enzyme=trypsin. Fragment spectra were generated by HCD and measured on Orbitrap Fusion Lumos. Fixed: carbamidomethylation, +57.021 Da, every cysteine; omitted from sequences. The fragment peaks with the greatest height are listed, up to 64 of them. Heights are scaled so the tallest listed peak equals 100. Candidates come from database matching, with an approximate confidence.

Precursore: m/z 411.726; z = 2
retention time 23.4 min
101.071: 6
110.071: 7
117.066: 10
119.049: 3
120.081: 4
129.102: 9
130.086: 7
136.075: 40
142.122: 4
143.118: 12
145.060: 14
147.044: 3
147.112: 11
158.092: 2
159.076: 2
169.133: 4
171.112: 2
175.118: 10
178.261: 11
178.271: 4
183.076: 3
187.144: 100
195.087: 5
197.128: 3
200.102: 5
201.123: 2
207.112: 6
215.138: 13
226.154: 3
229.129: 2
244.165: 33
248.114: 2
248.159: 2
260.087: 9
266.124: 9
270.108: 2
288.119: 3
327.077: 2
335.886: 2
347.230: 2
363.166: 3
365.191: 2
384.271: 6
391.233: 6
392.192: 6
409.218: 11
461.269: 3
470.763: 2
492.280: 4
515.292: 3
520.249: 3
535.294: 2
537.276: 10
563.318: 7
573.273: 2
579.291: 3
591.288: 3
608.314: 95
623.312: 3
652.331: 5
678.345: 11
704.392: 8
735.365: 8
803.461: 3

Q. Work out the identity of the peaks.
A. imm. Q at 101.071; imm. Y at 136.075; y1-NH3 at 158.092; y1 at 175.118; a2 at 187.144; b2-H2O at 197.128; int AQ at 200.102; b2 at 215.138; y2-NH3 at 229.129; int AQY at 363.166; y3-NH3 at 392.192; y3 at 409.218; y4-NH3 at 520.249; y4 at 537.276; y5-NH3 at 591.288; y5 at 608.314

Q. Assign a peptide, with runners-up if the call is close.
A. TIAQYAR
ID confidence: 98%

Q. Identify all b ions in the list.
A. b2.

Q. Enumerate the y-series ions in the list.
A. y1, y3, y4 and y5.